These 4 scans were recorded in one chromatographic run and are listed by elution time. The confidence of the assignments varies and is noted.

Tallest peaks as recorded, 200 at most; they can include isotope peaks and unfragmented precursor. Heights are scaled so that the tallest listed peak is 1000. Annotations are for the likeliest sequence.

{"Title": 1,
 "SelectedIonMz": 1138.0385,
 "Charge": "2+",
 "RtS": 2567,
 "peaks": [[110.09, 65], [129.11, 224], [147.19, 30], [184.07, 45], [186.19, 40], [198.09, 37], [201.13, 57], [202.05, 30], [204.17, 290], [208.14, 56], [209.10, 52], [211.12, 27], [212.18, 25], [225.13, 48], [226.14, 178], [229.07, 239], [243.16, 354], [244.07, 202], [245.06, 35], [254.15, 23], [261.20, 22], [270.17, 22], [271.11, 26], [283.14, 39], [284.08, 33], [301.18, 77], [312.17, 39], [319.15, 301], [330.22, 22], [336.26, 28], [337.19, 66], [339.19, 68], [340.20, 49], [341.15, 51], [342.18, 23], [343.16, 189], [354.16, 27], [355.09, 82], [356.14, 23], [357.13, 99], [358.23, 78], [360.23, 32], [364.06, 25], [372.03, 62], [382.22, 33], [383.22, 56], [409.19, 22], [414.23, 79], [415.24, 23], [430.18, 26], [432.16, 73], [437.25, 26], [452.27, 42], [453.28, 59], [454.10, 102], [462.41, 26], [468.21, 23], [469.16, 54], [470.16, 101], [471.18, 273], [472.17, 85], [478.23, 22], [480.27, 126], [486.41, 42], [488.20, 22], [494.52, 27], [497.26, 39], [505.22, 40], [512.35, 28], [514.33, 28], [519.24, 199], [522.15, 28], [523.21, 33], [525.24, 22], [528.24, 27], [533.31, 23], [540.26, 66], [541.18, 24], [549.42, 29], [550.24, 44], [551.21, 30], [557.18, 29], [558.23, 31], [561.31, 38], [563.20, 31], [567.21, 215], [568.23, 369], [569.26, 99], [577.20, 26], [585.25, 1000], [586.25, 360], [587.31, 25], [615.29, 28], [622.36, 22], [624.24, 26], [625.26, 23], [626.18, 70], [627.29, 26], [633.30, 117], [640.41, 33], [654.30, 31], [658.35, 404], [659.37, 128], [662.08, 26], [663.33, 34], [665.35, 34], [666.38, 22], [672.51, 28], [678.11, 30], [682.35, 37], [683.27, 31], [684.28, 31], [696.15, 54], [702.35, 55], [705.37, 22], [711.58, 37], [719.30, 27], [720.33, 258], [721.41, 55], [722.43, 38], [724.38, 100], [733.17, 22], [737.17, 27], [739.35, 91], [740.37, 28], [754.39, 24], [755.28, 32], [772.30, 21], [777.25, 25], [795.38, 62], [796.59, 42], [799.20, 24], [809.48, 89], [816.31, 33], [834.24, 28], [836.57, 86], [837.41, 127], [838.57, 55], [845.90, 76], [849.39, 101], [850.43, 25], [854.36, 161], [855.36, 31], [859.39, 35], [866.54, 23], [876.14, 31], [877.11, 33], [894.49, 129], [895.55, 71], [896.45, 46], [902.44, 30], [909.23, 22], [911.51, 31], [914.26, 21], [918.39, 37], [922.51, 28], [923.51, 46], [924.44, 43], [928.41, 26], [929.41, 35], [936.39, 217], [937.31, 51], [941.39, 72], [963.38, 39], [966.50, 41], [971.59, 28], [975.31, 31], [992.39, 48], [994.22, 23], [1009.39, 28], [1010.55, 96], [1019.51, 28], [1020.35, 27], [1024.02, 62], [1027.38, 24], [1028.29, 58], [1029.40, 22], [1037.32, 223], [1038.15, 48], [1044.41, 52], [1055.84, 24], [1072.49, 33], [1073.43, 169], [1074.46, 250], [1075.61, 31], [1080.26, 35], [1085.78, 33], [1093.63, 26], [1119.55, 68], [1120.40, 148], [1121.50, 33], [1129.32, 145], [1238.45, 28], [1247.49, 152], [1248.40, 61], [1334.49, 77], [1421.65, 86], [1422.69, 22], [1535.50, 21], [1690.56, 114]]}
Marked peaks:
y2 204.17
y3 319.15
y4 432.16
y5 519.24
y6 633.30
y7 720.33
y8 849.39
y9 936.39
y10 1037.32
y12 1247.49
y14 1421.65
b2 229.07
b3 343.16
b4 471.18
b5 585.25
b6 682.35
b7 739.35
b8 854.36
b9 941.39
y1-H2O 129.11
y4-H2O 414.23
y9-H2O 918.39
b2-H2O 211.12
b4-H2O 453.28
b4-NH3 454.10
b5-H2O 567.21
b5-NH3 568.23
b6-NH3 665.35
b8-NH3 837.41
b10-H2O 1010.55
a2 201.13
a6 654.30
p-H2O^2 1129.32
b4 isotope 472.17
b5-NH3 isotope 569.26
b5 isotope 586.25
b7 isotope 740.37
b8-NH3 isotope 838.57
y8 isotope 850.43
b8 isotope 855.36
y9 isotope 937.31
y10 isotope 1038.15
y12 isotope 1248.40
y14 isotope 1422.69
Possible identities:
1. VENKNPGN(deam)SSPITSESNSIDGK (prob. 98%)
Mods: deamidation on N8
Chemical formula: C92H151N27O40
Bond coverage: 18 of 21
Residues the ladder does not order: V1-E2, P11-I12, G21-K22

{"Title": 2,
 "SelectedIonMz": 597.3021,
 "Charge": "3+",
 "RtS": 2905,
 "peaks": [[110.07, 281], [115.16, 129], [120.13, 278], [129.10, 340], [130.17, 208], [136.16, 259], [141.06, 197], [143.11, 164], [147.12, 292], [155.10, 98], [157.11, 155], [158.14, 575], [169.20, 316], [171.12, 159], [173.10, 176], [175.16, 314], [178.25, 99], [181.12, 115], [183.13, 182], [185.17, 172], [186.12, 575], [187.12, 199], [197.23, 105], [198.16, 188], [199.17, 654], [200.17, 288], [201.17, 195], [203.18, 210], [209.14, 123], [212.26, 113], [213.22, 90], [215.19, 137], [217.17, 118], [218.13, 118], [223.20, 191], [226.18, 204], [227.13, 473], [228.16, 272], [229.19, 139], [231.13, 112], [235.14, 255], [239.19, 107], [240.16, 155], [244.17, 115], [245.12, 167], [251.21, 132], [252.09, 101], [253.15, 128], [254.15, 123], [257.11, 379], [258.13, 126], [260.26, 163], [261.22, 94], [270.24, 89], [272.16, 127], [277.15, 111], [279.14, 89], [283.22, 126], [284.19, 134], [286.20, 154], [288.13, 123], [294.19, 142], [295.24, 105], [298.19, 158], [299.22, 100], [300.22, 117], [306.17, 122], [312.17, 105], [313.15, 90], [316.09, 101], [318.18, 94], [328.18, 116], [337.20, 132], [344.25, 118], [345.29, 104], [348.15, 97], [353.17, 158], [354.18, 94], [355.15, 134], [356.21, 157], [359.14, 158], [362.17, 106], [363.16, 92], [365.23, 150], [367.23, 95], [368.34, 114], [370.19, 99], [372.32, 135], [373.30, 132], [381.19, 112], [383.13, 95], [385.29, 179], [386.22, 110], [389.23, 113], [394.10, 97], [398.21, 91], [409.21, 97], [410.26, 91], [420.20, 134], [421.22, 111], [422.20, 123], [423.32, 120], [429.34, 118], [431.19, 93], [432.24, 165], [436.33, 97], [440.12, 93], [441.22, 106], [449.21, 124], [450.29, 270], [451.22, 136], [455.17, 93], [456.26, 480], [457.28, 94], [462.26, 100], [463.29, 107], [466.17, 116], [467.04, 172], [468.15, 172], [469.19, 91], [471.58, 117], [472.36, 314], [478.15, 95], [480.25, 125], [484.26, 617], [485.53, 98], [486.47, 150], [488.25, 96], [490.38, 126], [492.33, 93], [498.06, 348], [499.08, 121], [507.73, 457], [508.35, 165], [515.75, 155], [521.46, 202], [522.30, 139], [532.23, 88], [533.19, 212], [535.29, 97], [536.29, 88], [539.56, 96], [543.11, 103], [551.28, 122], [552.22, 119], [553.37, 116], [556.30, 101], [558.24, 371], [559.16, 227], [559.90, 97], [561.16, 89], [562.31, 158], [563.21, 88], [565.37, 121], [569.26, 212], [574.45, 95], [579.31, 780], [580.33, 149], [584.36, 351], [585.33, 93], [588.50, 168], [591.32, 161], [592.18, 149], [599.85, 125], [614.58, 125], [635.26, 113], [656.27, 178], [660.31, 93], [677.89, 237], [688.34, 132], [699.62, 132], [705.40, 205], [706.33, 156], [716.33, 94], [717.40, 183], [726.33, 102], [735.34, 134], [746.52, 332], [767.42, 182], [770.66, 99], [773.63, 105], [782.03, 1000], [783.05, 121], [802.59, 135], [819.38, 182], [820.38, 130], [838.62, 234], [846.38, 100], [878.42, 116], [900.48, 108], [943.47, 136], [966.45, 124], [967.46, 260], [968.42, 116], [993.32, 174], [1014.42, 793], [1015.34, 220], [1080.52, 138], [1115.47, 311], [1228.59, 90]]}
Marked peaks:
y1 175.16
y2 288.13
y3 359.14
y4 456.26
y5 584.36
y8 1014.42
y8^2 507.73
y9 1115.47
y9^2 558.24
y10 1228.59
y11^2 688.34
y13^2 767.42
y15^2 838.62
b2 186.12
b3 257.11
b4 328.18
a2 158.14
y4 isotope 457.28
y5 isotope 585.33
y8 isotope 1015.34
Possible identities:
1. NAAASM(ox)ITPW(diox)DKPAIR (prob. 85%)
2. something else (prob. 15%)
Mods: oxidation on M6 and dioxidation on W10
Chemical formula: C77H124N22O25S
Bond coverage: 13 of 15
Source protein: Putative major capsid protein (SPN3US_0075, G5DEG8)
Protein's organism: Salmonella phage
Residues the ladder does not order: P9-D11

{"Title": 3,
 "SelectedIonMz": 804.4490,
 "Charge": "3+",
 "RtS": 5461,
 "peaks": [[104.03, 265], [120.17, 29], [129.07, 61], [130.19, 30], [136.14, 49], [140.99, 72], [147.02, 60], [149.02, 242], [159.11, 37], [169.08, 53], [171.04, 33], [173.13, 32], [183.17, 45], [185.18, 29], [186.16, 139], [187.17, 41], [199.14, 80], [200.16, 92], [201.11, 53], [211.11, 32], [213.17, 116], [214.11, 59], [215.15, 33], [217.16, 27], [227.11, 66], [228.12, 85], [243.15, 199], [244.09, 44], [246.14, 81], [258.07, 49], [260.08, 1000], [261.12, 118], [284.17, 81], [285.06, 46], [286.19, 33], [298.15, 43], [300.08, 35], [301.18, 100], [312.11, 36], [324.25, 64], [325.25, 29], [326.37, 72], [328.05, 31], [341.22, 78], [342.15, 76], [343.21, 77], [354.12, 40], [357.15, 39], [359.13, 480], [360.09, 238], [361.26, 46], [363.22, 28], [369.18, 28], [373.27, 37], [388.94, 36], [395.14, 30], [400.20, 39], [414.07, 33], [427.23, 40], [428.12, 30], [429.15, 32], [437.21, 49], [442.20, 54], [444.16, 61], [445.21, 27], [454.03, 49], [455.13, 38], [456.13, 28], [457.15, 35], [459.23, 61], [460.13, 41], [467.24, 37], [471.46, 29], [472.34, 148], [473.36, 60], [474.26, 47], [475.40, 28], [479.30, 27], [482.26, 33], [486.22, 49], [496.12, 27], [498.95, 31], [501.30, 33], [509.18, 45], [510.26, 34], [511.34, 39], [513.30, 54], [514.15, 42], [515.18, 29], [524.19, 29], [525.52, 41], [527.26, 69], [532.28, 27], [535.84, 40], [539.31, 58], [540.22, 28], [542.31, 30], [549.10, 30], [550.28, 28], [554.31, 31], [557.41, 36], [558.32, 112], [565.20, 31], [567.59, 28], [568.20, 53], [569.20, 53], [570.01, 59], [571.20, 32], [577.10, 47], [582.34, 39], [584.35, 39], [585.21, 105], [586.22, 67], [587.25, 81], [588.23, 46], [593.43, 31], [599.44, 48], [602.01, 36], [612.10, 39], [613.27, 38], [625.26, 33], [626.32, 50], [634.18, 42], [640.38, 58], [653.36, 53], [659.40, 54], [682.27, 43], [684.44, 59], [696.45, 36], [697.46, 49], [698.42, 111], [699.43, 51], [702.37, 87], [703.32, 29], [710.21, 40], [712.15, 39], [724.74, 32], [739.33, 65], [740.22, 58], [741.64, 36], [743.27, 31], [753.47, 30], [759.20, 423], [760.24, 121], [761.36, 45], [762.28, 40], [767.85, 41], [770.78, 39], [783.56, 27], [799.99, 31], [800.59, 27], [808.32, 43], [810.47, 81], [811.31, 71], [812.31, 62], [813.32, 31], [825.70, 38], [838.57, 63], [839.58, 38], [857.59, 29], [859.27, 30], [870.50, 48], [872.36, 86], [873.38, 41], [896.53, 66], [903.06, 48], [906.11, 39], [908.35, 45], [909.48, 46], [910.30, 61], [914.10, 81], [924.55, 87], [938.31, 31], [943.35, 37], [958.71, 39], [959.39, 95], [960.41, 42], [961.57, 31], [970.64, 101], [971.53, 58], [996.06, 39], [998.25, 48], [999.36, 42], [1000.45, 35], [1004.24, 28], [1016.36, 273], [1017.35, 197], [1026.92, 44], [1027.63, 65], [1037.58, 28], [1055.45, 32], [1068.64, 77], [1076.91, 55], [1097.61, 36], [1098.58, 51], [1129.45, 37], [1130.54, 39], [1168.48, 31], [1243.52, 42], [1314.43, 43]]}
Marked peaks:
y1 147.02
y2 246.14
y4 459.23
y5 587.25
y6 702.37
y7 759.20
y8 872.36
y9 959.39
y10 1016.36
y12 1243.52
y17^2 914.10
y18^2 970.64
b2 260.08
b3 359.13
b4 472.34
b5 585.21
b9 1097.61
b10 1168.48
y2-H2O 228.12
imm(M) 104.03
b4 isotope 473.36
y6 isotope 703.32
y7 isotope 760.24
y8 isotope 873.38
y9 isotope 960.41
y10 isotope 1017.35
Possible identities:
1. MQVILLDK(cam)VANLGSLGDQVNVK (prob. 65%)
2. MQVILLD(cam)KVANLGSLGDQVNVK (prob. 5%)
3. something else (prob. 30%)

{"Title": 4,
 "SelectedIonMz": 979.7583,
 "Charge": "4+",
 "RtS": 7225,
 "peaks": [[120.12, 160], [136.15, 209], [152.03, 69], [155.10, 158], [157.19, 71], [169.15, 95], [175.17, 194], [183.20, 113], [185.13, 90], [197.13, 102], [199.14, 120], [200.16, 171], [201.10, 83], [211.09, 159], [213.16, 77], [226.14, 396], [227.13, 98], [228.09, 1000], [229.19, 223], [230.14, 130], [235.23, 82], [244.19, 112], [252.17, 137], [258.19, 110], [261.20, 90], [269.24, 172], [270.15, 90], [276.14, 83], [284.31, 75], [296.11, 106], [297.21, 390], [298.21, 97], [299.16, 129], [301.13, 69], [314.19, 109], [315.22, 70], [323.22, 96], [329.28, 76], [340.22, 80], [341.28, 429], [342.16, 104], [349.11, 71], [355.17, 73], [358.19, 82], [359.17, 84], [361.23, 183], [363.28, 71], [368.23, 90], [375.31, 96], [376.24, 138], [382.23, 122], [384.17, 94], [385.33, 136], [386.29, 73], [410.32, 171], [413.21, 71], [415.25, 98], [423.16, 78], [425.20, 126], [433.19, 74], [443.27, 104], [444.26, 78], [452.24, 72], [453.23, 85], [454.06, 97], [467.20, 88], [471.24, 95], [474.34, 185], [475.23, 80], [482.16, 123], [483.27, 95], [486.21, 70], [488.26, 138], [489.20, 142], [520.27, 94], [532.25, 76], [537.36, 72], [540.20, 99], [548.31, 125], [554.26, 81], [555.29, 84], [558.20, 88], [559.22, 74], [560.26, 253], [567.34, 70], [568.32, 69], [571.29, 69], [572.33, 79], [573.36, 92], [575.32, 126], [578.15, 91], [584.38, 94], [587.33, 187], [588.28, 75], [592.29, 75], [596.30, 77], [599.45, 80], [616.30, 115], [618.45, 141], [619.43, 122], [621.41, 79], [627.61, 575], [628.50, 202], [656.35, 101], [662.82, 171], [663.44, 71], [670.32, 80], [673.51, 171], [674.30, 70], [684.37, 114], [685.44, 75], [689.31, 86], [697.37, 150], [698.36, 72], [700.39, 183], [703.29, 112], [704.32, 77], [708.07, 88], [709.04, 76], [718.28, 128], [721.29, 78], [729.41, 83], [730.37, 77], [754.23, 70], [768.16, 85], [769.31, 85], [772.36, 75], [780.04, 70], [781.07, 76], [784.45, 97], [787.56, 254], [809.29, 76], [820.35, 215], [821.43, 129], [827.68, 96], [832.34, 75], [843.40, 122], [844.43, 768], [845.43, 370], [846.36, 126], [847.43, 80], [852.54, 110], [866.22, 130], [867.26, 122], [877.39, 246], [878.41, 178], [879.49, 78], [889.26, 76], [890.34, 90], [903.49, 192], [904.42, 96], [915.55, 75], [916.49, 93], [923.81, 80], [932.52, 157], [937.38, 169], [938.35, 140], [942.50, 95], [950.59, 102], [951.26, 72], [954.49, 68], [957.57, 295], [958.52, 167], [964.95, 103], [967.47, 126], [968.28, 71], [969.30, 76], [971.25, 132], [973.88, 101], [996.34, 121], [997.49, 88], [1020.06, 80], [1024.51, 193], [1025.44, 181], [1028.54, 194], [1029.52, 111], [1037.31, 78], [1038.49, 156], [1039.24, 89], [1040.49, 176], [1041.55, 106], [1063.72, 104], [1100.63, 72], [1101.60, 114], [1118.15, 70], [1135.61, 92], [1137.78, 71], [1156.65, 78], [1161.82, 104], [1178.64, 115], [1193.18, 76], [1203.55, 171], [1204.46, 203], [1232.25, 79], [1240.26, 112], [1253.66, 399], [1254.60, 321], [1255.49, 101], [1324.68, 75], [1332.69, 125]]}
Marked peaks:
y1 175.17
y3 361.23
y4 474.34
y5 587.33
y6 700.39
y7 787.56
y8 844.43
y9 957.57
y10 1028.54
y12 1156.65
y13 1253.66
y13^2 627.61
y14 1324.68
y19^2 967.47
b2 228.09
b3 341.28
b4 488.26
b5 616.30
b6 729.41
b9 1024.51
b11 1178.64
b20^2 1118.15
b22^2 1240.26
imm(F) 120.12
imm(Y) 136.15
y4 isotope 475.23
y5 isotope 588.28
y8 isotope 845.43
y9 isotope 958.52
y10 isotope 1029.52
y13 isotope 1254.60
Possible identities:
1. LNLFQLSAHPGIVQEGYDETDEIAPGAALGSLLLSVR + a sodium ion in place of a proton (+21.982 Da) (site open) (prob. 90%)
Source protein: Putative major capsid protein (SPN3US_0075, G5DEG8)
Protein's organism: Salmonella phage

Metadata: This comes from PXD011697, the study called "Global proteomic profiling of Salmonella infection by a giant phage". The biological material was derived from Salmonella phage SPN3US. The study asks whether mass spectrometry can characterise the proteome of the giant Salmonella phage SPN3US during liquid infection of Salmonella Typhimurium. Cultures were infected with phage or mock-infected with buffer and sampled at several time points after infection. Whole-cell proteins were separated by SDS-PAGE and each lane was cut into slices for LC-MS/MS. Conditions of this sample: material: cells; medium: M9CA medium with glucose. Digested with trypsin. Instrument for these spectra: Orbitrap Fusion Lumos. Low-resolution MS/MS; allow 0.5 m/z on fragment masses.